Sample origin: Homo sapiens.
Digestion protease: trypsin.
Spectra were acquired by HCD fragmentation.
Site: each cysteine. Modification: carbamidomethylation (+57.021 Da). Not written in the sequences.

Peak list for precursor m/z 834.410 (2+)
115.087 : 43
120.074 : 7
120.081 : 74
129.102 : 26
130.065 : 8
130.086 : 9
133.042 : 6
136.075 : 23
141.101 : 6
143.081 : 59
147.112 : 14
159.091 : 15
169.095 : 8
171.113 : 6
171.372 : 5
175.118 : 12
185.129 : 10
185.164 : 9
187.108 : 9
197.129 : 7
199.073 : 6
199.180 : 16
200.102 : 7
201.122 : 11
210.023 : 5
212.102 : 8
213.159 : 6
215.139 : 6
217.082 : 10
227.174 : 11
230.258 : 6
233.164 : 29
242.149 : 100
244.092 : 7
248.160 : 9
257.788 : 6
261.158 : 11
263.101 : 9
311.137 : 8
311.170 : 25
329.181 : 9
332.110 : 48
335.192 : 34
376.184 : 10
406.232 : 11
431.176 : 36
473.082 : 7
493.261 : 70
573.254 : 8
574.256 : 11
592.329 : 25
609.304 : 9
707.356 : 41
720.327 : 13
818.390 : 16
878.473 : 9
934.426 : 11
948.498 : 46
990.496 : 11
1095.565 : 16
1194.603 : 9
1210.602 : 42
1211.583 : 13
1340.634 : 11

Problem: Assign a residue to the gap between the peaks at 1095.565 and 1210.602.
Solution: The difference is 115.037, which corresponds to aspartate (D), residue mass 115.027.

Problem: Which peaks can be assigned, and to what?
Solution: y1 at 147.112, y2 at 248.160, y3 at 335.192, y4 at 406.232, y5 at 493.261, y6 at 592.329, y7 at 707.356, y9 at 948.498, y10 at 1095.565, y11 at 1210.602, b1 at 143.081, b2 at 242.149, b3 at 329.181, b5 at 573.254, y1-H2O at 129.102, y1-NH3 at 130.086, y8-NH3 at 818.390, b3-H2O at 311.170, a1 at 115.087, internal VS-H2O at 169.095, internal VS at 187.108, internal SE-H2O at 199.073, internal SE at 217.082, internal FL-CO at 233.164, internal QD at 244.092, internal FL at 261.158, internal DF at 263.101, internal SED at 332.110, internal DFL at 376.184, internal VSED at 431.176, Imm-F at 120.081

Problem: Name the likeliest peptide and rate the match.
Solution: [Carbamyl]-VVSEDFLQDVSASTK (99%)